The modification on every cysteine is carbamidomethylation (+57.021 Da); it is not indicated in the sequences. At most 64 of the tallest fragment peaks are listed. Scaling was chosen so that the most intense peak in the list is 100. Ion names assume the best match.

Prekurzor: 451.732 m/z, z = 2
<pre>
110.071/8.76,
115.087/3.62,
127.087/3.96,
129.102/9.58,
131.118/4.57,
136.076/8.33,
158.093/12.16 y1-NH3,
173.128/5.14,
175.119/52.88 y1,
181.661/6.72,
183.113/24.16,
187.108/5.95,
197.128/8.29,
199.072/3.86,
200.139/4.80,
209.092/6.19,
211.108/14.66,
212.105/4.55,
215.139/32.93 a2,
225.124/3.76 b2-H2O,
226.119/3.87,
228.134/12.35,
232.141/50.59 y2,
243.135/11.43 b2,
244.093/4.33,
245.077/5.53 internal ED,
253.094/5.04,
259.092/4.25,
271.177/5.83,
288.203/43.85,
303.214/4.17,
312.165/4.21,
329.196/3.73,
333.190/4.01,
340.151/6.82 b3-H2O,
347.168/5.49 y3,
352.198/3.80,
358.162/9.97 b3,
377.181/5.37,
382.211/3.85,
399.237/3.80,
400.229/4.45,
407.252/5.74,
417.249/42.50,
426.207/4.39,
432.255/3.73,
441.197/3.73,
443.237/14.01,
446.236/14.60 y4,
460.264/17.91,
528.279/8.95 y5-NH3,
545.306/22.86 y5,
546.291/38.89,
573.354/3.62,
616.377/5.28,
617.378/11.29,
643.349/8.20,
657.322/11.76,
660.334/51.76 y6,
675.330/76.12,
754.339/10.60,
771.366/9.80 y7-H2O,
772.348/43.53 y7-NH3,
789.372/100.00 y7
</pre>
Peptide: IEDVVDGR (almost certain, 99%)
Formula: C37H63N11O15; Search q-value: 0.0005; Protein match: Protein RecA (recA, P9WHJ3); Residues: 270-277; Stretches of unproven order: none

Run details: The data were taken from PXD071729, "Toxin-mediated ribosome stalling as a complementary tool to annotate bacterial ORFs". The sample was taken from Mycobacterium tuberculosis H37Rv. enzyme=trypsin. The instrument in this experiment was Orbitrap Eclipse.